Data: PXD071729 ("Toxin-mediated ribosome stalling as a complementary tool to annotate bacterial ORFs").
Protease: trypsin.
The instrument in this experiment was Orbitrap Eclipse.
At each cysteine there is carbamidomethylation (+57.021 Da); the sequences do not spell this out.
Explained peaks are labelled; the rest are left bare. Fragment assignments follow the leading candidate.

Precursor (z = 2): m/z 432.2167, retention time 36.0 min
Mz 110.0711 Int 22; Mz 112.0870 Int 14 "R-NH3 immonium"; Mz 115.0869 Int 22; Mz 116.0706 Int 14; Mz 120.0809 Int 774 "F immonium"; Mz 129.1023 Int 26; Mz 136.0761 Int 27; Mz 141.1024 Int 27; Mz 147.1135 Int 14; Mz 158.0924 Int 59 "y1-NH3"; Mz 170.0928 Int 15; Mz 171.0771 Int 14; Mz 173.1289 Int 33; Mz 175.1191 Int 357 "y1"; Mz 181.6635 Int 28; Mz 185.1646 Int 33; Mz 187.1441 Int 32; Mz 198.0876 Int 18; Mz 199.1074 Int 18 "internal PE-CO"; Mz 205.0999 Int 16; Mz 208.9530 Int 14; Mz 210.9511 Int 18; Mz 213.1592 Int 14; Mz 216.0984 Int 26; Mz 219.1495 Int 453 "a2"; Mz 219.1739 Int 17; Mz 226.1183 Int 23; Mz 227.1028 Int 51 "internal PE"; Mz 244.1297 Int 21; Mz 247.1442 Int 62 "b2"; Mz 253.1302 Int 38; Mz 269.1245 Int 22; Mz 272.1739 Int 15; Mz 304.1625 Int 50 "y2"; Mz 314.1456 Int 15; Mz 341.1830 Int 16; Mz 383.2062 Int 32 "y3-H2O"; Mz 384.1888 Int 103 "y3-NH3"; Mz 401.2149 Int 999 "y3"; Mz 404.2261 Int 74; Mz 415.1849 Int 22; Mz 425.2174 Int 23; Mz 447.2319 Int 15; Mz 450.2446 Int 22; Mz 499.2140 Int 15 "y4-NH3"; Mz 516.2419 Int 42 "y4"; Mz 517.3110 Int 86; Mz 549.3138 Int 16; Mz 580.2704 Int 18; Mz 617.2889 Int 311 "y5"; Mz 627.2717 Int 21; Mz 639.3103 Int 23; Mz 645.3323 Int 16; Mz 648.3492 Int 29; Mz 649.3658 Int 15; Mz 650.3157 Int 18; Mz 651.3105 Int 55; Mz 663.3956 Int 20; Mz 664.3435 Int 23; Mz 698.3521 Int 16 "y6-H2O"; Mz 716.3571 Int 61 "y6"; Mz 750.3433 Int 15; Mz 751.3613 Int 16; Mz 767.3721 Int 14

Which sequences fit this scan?
1. FVTDPER (0.99)

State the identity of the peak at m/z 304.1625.
What appears at m/z 304.1625 is y2, namely the last 2 residues (ER), charge 1+.

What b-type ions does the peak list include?
b2.

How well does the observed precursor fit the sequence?
The error is +0.4 ppm, given a calculated m/z of 432.2165.

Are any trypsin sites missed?
No.